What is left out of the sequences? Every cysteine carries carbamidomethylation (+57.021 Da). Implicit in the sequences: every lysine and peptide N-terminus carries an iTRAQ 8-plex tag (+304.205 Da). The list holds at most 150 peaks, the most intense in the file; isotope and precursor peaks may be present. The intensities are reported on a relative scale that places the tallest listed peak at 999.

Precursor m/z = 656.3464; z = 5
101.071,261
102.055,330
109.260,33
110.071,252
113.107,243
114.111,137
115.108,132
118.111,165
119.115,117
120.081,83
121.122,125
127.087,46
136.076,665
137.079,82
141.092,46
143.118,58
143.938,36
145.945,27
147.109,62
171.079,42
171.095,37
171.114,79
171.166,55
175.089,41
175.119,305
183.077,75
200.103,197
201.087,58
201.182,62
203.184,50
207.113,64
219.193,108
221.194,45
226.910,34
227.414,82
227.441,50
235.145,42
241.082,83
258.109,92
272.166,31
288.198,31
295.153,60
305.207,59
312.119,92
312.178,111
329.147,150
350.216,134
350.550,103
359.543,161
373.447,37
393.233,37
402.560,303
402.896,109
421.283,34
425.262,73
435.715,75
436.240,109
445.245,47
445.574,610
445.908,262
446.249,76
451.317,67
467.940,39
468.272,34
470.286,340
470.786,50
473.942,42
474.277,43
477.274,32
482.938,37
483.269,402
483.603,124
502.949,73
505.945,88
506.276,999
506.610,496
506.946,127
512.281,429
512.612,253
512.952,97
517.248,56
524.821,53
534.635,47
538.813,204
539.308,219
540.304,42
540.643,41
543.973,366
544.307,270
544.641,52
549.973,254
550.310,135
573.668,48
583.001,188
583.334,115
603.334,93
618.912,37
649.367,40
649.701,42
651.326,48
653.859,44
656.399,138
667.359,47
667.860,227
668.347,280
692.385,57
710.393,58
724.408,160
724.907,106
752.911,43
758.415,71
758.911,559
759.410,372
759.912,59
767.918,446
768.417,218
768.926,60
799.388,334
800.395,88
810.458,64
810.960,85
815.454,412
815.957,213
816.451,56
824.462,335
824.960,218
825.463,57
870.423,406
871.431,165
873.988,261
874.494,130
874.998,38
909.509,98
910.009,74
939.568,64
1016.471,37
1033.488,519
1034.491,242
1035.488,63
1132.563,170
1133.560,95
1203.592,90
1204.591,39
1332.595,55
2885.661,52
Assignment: SKDHEELSLVAQEAVYAMENIHR (prob. 0.99)
PTMs: only the fixed ones
Mass error: -2.0 ppm
Explained intensity: 72%
Bond coverage: 20 of 22
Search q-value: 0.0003
Taxon: Capra hircus
Neutral mass: 3276.696 Da
Residues the ladder does not order: S1-D3
Annotated peaks:
y1: 175.119
y2: 312.178
y3: 425.262
y4: 539.308
y5: 668.347
y6: 799.388
y7: 870.423
y7++: 435.715
y8: 1033.488
y8++: 517.248
y9: 1132.563
y10: 1203.592
b3: 939.568
b3++: 470.286
b4++: 538.813
b4+++: 359.543
b5++: 603.334
b5+++: 402.560
b6++: 667.860
b6+++: 445.574
b7++: 724.408
b7+++: 483.269
b8++: 767.918
b8+++: 512.281
b9++: 824.462
b9+++: 549.973
b10++: 873.988
b10+++: 583.001
b11++: 909.509
b12+++: 649.367
b13+++: 692.385
y2-NH3: 295.153
y5-NH3: 651.326
y8-NH3: 1016.471
b8-H2O++: 758.911
b9-H2O++: 815.454
internal VA-CO: 143.118
internal VA: 171.114
internal EA-H2O: 183.077
internal AQ: 200.103
internal EA: 201.087
internal QE: 258.109
internal AQE: 329.147
Q immonium: 101.071
E immonium: 102.055
H immonium: 110.071
Y immonium: 136.076
reporter ion: 113.107
reporter ion: 114.111
reporter ion: 115.108
reporter ion: 118.111
reporter ion: 119.115
reporter ion: 121.122
Y immonium isotope: 137.079
b5+++ isotope: 402.896
b6+++ isotope: 445.908
b3++ isotope: 470.786
b7+++ isotope: 483.603
b8+++ isotope: 512.612
b8+++ 2nd isotope: 512.952
b9+++ isotope: 550.310
b10+++ isotope: 583.334
b12+++ isotope: 649.701
b7++ isotope: 724.907
b8-H2O++ isotope: 759.410
b8-H2O++ 2nd isotope: 759.912
b8++ isotope: 768.417
y6 isotope: 800.395
b9-H2O++ isotope: 815.957
b9++ isotope: 824.960
b9++ 2nd isotope: 825.463
y7 isotope: 871.431
b10++ isotope: 874.494
b10++ 2nd isotope: 874.998
b11++ isotope: 910.009
y8 isotope: 1034.491
y8 2nd isotope: 1035.488
y9 isotope: 1133.560
y10 isotope: 1204.591

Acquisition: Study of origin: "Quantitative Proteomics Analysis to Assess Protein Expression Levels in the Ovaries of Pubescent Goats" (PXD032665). The biological source of the sample is Capra hircus. Recorded for this sample: strain: Anhui white goat; material: ovary; itraq mix: prepubertal and pubertal ovaries. The protease used was trypsin. Tandem mass spectra were obtained on Q Exactive HF.